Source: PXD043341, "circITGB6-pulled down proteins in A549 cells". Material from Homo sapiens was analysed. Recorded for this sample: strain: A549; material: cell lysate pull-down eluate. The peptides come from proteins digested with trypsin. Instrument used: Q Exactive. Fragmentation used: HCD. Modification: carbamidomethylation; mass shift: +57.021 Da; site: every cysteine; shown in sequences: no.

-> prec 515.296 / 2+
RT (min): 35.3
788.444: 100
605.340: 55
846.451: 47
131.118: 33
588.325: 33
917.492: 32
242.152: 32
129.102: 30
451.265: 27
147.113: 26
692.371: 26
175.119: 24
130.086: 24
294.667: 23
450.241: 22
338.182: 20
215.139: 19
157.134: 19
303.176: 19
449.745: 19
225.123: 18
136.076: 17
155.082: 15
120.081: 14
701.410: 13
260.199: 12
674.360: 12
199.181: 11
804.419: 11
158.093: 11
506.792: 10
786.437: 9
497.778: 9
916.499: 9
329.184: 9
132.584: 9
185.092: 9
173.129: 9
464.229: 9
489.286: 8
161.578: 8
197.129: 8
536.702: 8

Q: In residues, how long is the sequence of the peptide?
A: 8 residues in total.

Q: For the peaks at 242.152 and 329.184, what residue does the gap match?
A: Taking the difference yields 87.032, in agreement with serine (S), residue mass 87.032.

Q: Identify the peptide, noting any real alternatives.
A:
#1 LQSLHLYR, probability 99%

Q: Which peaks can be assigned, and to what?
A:
y6	788.444
y4	588.325
b2	242.152
y3	451.265
y1	175.119
y4++	294.667
y7-NH3++	450.241
y2	338.182
y7-H2O++	449.745
b2-NH3	225.123
Imm-Y	136.076
y5	701.410
y1-NH3	158.093
y7	916.499
b3	329.184

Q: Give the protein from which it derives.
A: Reticulon-4 receptor-like 2 (RTN4RL2, Q86UN3), residues 133 to 140.